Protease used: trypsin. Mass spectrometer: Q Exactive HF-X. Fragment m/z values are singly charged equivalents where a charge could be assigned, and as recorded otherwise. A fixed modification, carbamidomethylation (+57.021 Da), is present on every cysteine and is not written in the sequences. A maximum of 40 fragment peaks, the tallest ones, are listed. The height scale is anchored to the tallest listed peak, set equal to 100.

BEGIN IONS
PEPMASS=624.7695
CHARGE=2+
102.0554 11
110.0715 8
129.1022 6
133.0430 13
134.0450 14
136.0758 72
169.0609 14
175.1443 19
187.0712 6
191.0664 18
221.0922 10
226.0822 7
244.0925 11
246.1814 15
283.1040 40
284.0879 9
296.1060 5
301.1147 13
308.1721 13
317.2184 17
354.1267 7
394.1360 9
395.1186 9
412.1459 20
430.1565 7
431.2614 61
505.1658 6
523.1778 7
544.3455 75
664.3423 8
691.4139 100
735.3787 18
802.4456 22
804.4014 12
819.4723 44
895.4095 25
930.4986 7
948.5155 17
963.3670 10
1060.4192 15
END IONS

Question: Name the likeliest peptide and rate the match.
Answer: LGHIQDACYGD (99%)

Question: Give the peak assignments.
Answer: y1 = 134.0450 | y2 = 191.0664 | y3 = 354.1267 | b3 = 308.1721 | b6 = 664.3423 | b7 = 735.3787 | b8 = 895.4095 | y9-H2O = 1060.4192 | imm H = 110.0715 | imm C(cam) = 133.0430 | imm Y = 136.0758

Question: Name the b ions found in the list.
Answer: b3, b6, b7 and b8.

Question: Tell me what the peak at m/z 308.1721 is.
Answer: The peak at m/z 308.1721 is assigned to b3, which represents the first 3 residues (LGH), charge 1+.

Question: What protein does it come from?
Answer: Vitamin K-dependent protein C (proc.L, A0A8J0VAB2), residues 376 to 386; the same sequence is also encoded elsewhere (other genes: 3).

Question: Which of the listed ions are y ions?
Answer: y1, y2 and y3.